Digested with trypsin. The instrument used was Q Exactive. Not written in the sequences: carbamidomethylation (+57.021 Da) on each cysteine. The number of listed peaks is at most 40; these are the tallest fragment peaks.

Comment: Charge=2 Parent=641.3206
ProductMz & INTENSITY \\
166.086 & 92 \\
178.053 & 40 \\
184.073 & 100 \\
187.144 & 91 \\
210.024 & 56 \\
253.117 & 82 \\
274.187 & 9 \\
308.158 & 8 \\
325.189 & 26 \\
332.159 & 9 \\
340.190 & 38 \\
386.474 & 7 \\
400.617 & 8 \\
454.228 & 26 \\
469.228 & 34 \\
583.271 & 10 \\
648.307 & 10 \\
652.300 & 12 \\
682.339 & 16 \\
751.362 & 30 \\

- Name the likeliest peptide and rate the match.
  NPLEEVSFISF
Probability correct: 0.99

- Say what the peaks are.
  166.086 y1; 253.117 y2; 469.228 internal-PLEE; 751.362 b7-H2O; 454.228 b4; 325.189 b3; 682.339 b6; 583.271 b5; 308.158 b3-NH3

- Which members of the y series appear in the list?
  y1 and y2.